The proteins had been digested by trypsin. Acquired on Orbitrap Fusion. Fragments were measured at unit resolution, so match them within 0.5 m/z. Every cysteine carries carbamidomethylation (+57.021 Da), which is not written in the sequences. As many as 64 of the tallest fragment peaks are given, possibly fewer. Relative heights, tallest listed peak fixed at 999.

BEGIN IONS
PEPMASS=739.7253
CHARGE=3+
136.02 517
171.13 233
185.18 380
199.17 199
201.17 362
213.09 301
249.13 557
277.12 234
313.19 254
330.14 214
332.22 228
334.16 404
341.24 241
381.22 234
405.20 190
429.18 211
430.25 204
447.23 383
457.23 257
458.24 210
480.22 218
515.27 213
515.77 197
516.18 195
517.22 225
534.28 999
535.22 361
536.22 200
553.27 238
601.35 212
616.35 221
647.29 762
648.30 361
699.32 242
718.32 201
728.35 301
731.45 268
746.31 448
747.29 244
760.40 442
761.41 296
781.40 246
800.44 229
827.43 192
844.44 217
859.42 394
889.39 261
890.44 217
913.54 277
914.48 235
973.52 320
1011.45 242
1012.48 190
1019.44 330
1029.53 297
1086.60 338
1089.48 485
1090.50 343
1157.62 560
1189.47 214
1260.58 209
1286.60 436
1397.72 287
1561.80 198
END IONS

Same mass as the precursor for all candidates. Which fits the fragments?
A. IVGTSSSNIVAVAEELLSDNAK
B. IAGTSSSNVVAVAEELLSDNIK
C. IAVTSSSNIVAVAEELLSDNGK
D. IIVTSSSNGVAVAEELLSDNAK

Option A: IVGTSSSNIVAVAEELLSDNAK.

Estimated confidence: secure
Assigned peaks: 185.18 is a2, 213.09 is b2, 332.22 is y3, 429.18 is y4-H2O, 447.23 is y4, 515.27 is b11^2+, 517.22 is y5-NH3 or a6, 534.28 is y5, 535.22 is y5 isotope, 647.29 is y6, 648.30 is y6 isotope, 718.32 is a8, 728.35 is b8-H2O, 746.31 is b8, 747.29 is b8 isotope, 760.40 is y7, 859.42 is b9, 889.39 is y8, 1029.53 is b11, 1089.48 is y10, 1090.50 is y10 isotope